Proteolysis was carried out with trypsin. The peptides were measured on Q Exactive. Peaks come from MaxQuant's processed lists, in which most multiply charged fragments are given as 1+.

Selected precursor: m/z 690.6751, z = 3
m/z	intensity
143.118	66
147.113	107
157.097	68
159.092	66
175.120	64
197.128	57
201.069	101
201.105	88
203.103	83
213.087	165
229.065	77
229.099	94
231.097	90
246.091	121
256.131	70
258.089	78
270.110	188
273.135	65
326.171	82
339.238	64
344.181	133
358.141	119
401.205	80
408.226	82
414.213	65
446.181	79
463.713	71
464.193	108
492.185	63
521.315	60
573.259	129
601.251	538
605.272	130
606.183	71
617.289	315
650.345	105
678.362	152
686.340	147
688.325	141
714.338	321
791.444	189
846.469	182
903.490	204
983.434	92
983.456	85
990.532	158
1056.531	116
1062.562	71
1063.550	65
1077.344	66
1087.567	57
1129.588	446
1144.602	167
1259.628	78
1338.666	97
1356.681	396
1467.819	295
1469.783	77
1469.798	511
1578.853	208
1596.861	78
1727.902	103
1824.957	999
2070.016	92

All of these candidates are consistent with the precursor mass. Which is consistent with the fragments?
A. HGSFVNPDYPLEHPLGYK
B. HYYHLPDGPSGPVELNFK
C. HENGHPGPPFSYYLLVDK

Option B: HYYHLPDGPSGPVELNFK.

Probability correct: 99%
Fragment matches:
| m/z | ion |
|---|---|
| 147.113 | y1 |
| 270.110 | internal PDG |
| 273.135 | a2 |
| 326.171 | internal LPD |
| 408.226 | y3 |
| 414.213 | internal YHL |
| 446.181 | b3-H2O |
| 463.713 | b7++ |
| 464.193 | b3 |
| 521.315 | y4 |
| 573.259 | a4 |
| 601.251 | b4 |
| 650.345 | y5 |
| 686.340 | a5 |
| 714.338 | b5 |
| 846.469 | y7 |
| 903.490 | y8 |
| 983.434 | b8 |
| 990.532 | y9 |
| 1087.567 | y10 |
| 1144.602 | y11 |
| 1259.628 | y12 |
| 1338.666 | y13-H2O |
| 1356.681 | y13 |
| 1469.783 | y14 |
| 2070.016 | precursor |